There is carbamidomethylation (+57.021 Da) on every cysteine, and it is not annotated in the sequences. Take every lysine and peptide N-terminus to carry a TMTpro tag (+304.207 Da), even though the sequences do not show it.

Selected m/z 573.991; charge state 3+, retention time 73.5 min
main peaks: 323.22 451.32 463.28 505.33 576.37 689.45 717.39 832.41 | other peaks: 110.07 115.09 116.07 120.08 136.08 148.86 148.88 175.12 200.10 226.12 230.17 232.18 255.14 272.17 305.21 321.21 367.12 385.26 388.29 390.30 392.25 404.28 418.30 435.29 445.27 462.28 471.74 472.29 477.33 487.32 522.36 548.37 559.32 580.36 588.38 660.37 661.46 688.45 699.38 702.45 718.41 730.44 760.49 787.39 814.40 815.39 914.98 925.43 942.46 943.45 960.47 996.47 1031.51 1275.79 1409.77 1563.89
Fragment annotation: 175.12 (y1); 200.10 (AQ internal); 255.14 (y2-NH3); 272.17 (y2); 305.21 (whole tag); 385.26 (y3); 392.25 (b1); 435.29 (a2); 445.27 (b2-H2O); 463.28 (b2); 471.74 (y9-H2O(2+)); 472.29 (y4); 548.37 (a3); 559.32 (y5); 576.37 (b3); 660.37 (y6); 661.46 (a4); 689.45 (b4); 699.38 (y7-H2O); 717.39 (y7); 760.49 (b5); 814.40 (y8-H2O); 815.39 (y8-NH3); 832.41 (y8); 942.46 (y9-H2O); 943.45 (y9-NH3); 960.47 (y9); 1031.51 (y10)
Candidates:
  SALLAQN[Deamidated]GTSSLPR 0.99
Elemental formula: C67[13C]7H127N19[15N]2O25
Monoisotopic mass: 1718.9488 Da
Matched intensity: 65%
Backbone bonds with an ion: 13 of 13
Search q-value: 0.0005
Organism: Mus musculus
Residues the ladder does not order: none

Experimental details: The sample comes from Mus musculus. Cleavage enzyme: trypsin. MS instrument: Orbitrap Fusion Lumos.